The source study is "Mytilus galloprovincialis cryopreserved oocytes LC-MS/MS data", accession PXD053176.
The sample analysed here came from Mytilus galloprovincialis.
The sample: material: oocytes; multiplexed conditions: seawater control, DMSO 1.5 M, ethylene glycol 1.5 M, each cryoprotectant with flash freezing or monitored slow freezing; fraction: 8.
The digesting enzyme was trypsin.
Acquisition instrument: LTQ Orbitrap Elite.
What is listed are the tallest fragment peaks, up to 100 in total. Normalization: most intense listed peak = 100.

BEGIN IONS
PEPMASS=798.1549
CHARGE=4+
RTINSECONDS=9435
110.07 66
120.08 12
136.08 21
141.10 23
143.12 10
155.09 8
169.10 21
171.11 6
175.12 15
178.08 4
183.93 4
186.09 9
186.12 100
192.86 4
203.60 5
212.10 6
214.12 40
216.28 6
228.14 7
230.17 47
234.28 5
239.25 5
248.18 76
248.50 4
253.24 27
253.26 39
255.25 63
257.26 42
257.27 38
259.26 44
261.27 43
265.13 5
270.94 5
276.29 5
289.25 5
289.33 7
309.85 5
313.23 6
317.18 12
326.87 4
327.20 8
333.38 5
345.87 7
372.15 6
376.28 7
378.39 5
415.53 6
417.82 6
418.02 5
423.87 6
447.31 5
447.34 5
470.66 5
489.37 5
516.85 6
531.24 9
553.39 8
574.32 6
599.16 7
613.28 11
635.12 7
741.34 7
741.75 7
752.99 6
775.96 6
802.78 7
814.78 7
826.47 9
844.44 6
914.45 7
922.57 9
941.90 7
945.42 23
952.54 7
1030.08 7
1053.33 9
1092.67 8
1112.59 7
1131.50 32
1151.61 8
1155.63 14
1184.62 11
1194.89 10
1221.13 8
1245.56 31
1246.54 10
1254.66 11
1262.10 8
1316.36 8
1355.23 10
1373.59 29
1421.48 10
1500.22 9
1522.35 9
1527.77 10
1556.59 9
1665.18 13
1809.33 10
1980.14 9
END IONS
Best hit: [TMT6plex]-NVLGIGLTESFYGVHQNWFGQMYSGR - 90%
Modifications: a TMT 6/10/11-plex tag on the N-terminus | Chemical formula: C143[13C]4H214N37[15N]O40S | Precursor error: +6.3 ppm | Matched intensity: 21% | Cleavages seen: 7 of 25 | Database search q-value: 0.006
Annotation: 110.07 is Imm-H, 230.17 is tag ion, 1131.50 is y9, 1245.56 is y10, 1373.59 is y11, 945.42 is y8, 136.08 is Imm-Y, 175.12 is y1, 120.08 is Imm-F, 613.28 is y5, 741.34 is y6